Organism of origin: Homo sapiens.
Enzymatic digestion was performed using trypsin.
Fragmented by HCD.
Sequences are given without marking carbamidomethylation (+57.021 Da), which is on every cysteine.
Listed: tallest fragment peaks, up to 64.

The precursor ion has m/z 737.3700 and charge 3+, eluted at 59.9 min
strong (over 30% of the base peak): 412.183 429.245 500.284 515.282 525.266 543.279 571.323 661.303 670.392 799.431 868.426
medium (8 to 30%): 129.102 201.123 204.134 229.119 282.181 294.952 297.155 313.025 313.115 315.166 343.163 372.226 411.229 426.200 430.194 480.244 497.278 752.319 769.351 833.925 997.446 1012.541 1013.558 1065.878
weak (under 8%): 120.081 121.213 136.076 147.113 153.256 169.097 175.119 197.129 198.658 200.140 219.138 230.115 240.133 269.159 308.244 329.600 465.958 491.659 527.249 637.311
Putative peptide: VENSIPAAGETQNVEVAAGPAGK as its M+1 isotope
Match probability: 65%
Next best: VENSIPAAGETQ[+0.9840]NVEVAAGPAGK - 25%
The extra dalton could be deamidation or an isotope peak.
From protein: Spliceosome associated factor 3, U4/U6 recycling protein (SART3, Q15020); Organism: Homo sapiens; Precursor neutral mass: 2209.088 Da (M+1 peak)
Annotated peaks, assuming the first: 129.102 is y1-H2O, 147.113 is y1, 169.097 is internal-PA, 201.123 is a2, 204.134 is y2, 229.119 is b2, 230.115 is internal-TQ, 240.133 is internal-PAA, 282.181 is internal-IPA, 297.155 is internal-PAAG, 315.166 is a3, 343.163 is b3, 372.226 is y4, 412.183 is b4-H2O, 426.200 is internal-PAAGE, 429.245 is y5, 430.194 is b4, 500.284 is y6, 515.282 is a5, 525.266 is b5-H2O, 527.249 is internal-PAAGET, 543.279 is b5, 571.323 is y7, 670.392 is y8, 799.431 is y9, 833.925 is y18^2, 1012.541 is y11